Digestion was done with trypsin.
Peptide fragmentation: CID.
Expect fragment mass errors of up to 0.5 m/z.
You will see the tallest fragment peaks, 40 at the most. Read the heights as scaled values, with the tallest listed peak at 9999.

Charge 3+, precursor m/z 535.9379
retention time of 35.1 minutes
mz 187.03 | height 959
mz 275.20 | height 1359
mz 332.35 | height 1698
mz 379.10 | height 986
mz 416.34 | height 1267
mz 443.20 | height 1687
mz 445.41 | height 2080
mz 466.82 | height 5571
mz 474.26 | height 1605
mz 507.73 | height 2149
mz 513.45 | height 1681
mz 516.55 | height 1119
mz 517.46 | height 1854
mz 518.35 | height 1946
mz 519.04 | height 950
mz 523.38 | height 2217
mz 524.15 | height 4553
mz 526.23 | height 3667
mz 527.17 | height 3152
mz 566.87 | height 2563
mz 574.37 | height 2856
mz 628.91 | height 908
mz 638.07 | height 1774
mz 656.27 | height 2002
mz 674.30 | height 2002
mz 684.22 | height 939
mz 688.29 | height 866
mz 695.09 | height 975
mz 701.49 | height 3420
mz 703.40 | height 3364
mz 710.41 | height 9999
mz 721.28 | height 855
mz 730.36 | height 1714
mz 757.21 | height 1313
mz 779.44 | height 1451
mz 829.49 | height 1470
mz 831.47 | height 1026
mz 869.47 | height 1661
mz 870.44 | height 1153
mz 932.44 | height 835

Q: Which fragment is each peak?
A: b2 187.03; y3 275.20; y4 332.35; y8^2 416.34; y5 445.41; y9^2 466.82; b5 474.26; y10^2 516.55; y11^2 566.87; y6 574.37; b12-H2O^2 628.91; b12^2 638.07; b7-H2O 656.27; b7 674.30; b14^2 695.09; y14-H2O^2 701.49; y7 703.40; y14^2 710.41; b15^2 730.36; y8 831.47; y9 932.44

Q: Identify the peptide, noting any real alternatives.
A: SVTGETVTQEELGGAK
Match probability: 99%

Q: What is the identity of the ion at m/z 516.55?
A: Ion y10^2 is the peak at m/z 516.55: the last 10 residues (VTQEELGGAK), charge 2+.

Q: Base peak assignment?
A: It is y14^2 at m/z 710.41: the last 14 residues (TGETVTQEELGGAK), charge 2+.

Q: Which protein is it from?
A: Propionyl-CoA carboxylase beta chain, mitochondrial (CGI_10018049, K1RNB5), residues 239 to 254; the same sequence is also encoded elsewhere (other genes: 1).

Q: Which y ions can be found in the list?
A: y3, y4, y5, y6, y7, y8, y9, y10, y11 and y14.